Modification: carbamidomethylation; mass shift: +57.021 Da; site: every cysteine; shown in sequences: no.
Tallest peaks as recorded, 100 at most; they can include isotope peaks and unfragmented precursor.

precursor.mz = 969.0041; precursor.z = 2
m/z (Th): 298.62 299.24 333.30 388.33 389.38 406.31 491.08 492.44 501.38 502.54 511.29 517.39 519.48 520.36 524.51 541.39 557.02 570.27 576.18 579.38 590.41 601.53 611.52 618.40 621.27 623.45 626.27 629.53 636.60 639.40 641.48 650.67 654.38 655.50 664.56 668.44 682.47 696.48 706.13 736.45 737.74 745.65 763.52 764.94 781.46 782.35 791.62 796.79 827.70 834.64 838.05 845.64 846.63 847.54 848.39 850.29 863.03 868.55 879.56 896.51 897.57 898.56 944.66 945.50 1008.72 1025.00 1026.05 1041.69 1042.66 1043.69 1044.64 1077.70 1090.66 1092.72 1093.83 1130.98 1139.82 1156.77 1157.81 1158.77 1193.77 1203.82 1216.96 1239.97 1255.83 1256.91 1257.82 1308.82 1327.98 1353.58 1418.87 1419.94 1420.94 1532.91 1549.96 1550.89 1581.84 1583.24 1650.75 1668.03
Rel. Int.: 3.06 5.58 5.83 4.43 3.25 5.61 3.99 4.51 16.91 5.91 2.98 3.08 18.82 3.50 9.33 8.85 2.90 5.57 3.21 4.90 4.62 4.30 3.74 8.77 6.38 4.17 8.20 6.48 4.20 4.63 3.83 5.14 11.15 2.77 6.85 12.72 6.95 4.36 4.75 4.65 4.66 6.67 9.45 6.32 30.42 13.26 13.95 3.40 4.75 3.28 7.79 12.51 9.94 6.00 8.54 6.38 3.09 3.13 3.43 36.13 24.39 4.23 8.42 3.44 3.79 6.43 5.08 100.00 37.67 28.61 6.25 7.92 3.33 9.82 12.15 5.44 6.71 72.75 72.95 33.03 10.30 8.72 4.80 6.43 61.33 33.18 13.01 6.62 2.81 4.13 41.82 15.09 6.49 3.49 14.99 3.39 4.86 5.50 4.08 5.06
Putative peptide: ELLYYVDPVTDQIVNR [very strong]
Mods: none | Calculated monoisotopic mass: 1935.9942 Da | Intensity explained: 58% | Cleavages seen: 11 of 15 | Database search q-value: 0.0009 | From protein: DUF1838 domain-containing protein (ACA1_090280, L8GUQ6)
Ions assigned: {"388.33": "y3", "629.53": "y5", "845.64": "y7", "944.66": "y8", "1041.69": "y9", "1156.77": "y10", "1255.83": "y11", "1418.87": "y12", "1581.84": "y13", "791.62": "y13^2+", "848.39": "y14^2+", "519.48": "b4", "682.47": "b5", "781.46": "b6", "896.51": "b7", "1092.72": "b9", "1193.77": "b10", "1308.82": "b11", "1549.96": "b13", "611.52": "y5-H2O", "664.56": "b5-H2O", "763.52": "b6-H2O", "1532.91": "b13-NH3", "654.38": "a5", "868.55": "a7", "501.38": "b4-H2O or y4", "520.36": "b4 13C", "782.35": "b6 13C", "897.57": "b7 13C", "945.50": "y8 13C", "1042.66": "y9 13C", "1256.91": "y11 13C", "1419.94": "y12 13C", "1550.89": "b13 13C"}

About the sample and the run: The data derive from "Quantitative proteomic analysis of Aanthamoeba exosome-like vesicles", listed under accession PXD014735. Source organism: Acanthamoeba castellanii. EVs isolated from cell-free PYG culture medium by centrifugation and exosome isolation reagent; 10 µg protein reduced, alkylated, trypsin digested in solution, desalted; nanoLC-LTQ-Orbitrap, CID, label-free. Sample conditions: strain: ATCC 30010; material: extracellular vesicles from culture supernatant; medium: PYG medium (proteose peptone yeast extract glucose); extract: exosome-like vesicle protein, trypsin digest, desalted. enzyme=trypsin. The measurements used LTQ Orbitrap as the mass spectrometer and CID for fragmentation. The fragment scans are low resolution (about ±0.5 m/z).